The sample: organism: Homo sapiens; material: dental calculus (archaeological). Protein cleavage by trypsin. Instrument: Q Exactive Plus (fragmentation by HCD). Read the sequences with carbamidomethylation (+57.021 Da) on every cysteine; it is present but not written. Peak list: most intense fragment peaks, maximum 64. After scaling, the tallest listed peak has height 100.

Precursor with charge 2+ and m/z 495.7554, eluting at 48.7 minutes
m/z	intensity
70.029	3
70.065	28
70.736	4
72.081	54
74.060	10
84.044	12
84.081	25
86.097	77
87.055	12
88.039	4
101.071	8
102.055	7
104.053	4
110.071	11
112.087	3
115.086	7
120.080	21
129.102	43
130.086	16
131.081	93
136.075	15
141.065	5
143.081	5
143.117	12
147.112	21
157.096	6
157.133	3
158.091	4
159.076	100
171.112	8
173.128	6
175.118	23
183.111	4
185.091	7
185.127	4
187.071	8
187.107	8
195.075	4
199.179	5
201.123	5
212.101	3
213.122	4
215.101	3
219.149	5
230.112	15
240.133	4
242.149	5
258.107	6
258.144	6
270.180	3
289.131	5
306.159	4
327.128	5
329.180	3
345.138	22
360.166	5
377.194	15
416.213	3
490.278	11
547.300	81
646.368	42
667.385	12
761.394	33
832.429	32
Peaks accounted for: {"175.118": "y(1) +R", "306.159": "y(2) +M", "377.194": "y(3) +A", "490.278": "y(4) +I", "547.300": "y(5) +G", "646.368": "y(6) +V", "761.394": "y(7) +D", "832.429": "y(8) +A", "159.076": "b(2) +SA", "230.112": "b(3) +A", "345.138": "b(4) +D", "158.091": "y(1)-17", "289.131": "y(2)-17", "360.166": "y(3)-17", "141.065": "b(2)-18", "212.101": "b(3)-18", "327.128": "b(4)-18", "131.081": "a(2)", "115.086": "int AA-28", "129.102": "int VG-28", "143.081": "int AA", "143.117": "int GI-28", "157.096": "int VG", "157.133": "int IA-28", "171.112": "int GI", "185.127": "int IA", "187.071": "int AD", "187.107": "int DV-28", "215.101": "int DV", "242.149": "int GIA", "258.107": "int AAD", "270.180": "int VGI", "72.081": "immonium V", "86.097": "immonium L/I", "88.039": "immonium D", "104.053": "immonium M", "112.087": "immonium R-17"}
Interpretation: SAADVGIAMR 99%
Mods: none
Calculated mass: 989.4964 Da
Mass error: -0.2 ppm
Explained intensity: 75%
Bonds covered: 8 of 9
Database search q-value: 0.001
Measured neutral mass: 989.496 Da